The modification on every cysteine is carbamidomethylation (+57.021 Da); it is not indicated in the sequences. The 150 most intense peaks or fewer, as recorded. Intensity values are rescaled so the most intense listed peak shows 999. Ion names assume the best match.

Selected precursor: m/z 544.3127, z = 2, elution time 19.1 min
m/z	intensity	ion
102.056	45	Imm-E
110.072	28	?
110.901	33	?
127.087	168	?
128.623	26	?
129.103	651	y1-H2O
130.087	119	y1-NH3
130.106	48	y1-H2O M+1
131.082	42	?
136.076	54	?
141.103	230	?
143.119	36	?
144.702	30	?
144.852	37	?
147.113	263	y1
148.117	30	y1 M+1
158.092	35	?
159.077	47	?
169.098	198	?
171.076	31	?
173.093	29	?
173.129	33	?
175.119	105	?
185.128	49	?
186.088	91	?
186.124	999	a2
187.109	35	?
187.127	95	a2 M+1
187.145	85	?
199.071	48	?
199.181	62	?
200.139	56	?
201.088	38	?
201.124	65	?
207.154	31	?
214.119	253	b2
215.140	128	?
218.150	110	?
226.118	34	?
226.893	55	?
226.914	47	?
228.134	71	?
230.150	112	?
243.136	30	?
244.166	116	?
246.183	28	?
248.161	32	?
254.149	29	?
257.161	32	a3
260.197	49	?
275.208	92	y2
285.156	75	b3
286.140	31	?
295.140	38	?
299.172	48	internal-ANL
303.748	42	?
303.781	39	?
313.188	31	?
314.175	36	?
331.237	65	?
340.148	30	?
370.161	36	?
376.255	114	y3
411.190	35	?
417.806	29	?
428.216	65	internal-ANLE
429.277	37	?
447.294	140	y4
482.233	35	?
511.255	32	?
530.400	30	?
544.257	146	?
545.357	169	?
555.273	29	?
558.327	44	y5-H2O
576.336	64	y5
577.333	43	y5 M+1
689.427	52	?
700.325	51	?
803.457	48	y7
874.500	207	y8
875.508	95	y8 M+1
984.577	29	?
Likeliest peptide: NVANLEATKK
How sure: fairly high
Not ruled out: none close
Monoisotopic mass: 1086.6033 Da; Bond coverage: 7 of 9; Observed mass: 1086.611 Da

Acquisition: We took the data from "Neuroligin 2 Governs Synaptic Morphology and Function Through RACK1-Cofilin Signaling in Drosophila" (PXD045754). The origin of the sample is Drosophila melanogaster. Conditions of this sample: extract: affinity pull-down. Proteolysis: trypsin. Recorded with HCD fragmentation (instrument: Q Exactive).